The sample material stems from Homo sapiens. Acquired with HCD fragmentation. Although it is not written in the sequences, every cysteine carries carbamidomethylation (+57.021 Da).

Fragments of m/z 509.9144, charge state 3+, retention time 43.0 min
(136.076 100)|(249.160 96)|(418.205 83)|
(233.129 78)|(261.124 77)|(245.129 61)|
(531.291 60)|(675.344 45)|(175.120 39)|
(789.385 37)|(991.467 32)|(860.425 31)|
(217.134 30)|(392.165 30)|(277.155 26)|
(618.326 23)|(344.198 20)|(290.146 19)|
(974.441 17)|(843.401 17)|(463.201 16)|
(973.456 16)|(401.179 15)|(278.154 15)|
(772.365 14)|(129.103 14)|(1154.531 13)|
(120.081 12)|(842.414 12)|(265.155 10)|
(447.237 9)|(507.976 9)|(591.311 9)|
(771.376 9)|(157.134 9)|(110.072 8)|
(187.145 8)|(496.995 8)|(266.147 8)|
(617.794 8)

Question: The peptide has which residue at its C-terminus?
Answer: Arginine (R)

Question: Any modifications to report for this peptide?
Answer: No, nothing to report.

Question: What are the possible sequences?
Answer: IYPYMANGSLQDR [0.99]

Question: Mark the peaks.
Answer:
| m/z | ion |
|---|---|
| 136.076 | immonium Y |
| 175.120 | y1 |
| 233.129 | internal YP-CO |
| 249.160 | a2 |
| 261.124 | internal YP |
| 266.147 | y4++ |
| 277.155 | b2 |
| 290.146 | y2 |
| 392.165 | internal PYM |
| 401.179 | y3-NH3 |
| 418.205 | y3 |
| 463.201 | internal PYMA |
| 531.291 | y4 |
| 618.326 | y5 |
| 675.344 | y6 |
| 771.376 | y7-H2O |
| 772.365 | y7-NH3 |
| 789.385 | y7 |
| 842.414 | y8-H2O |
| 843.401 | y8-NH3 |
| 860.425 | y8 |
| 973.456 | y9-H2O |
| 974.441 | y9-NH3 |
| 991.467 | y9 |
| 1154.531 | y10 |